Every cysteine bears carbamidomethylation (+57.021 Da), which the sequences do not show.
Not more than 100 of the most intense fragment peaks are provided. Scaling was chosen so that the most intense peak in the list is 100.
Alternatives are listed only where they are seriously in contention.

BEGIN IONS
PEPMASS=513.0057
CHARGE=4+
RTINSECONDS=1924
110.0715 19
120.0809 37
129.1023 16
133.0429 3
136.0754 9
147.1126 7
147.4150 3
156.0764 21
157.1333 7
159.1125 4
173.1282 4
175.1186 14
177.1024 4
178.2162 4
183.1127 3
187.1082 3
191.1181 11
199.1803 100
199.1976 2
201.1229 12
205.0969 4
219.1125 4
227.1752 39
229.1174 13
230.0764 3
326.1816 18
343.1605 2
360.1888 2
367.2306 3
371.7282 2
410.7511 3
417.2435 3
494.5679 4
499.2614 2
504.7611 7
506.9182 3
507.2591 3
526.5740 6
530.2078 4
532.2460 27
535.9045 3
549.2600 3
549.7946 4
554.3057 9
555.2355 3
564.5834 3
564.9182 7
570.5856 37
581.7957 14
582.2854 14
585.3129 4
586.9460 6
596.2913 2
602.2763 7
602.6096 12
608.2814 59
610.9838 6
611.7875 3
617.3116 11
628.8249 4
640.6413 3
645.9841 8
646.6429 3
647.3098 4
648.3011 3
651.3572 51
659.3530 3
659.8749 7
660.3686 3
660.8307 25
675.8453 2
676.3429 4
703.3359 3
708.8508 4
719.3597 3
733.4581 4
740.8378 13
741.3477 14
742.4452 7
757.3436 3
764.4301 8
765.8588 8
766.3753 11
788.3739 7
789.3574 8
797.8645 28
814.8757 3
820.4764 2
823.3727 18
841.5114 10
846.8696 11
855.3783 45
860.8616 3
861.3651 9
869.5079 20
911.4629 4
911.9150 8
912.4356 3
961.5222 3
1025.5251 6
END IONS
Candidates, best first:
#1 LLIDNCSAHNM(+15.99)LPHLER [very strong]
Modified residues: oxidation on M11
Elemental formula: C86H141N27O27S2
Calculated monoisotopic mass: 2047.9932 Da
Backbone bonds with an ion: 15 of 16
Observed mass: 2047.994 Da
Termini: one end was not made by the enzyme
Order not shown by the fragments: L15-E16
What each peak is:
ion	m/z
Imm-H	110.0715
Imm-C(cam)	133.0429
y1	175.1186
a2	199.1803
int ID-CO	201.1229
b2	227.1752
int ID	229.1174
int DN	230.0764
y5²⁺	326.1816
int IDN	343.1605
y3	417.2435
y13³⁺	532.2460
y9-CH4SO²⁺	549.7946
y4	554.3057
y14³⁺	570.5856
y9²⁺	581.7957
y10-CH4SO²⁺	585.3129
y15³⁺	608.2814
y10²⁺	617.3116
y11-CH4SO²⁺	628.8249
y16³⁺	645.9841
y5	651.3572
y11²⁺	660.8307
y12-CH4SO²⁺	708.8508
y12²⁺	740.8378
y12²⁺+i	741.3477
y6	764.4301
y13-CH4SO²⁺	765.8588
y13-NH3²⁺	789.3574
y13²⁺	797.8645
y14-CH4SO²⁺	823.3727
y14-NH3²⁺	846.8696
y14²⁺	855.3783
y7	911.4629
y15²⁺	911.9150
y8-CH4SO	961.5222
y8	1025.5251

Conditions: Recorded for this sample: run type: standard; material: synthetic tryptic peptide pool. Spectra from Orbitrap Fusion ETD, fragmentation method HCD. No biological sample was used; the peptides were synthesised.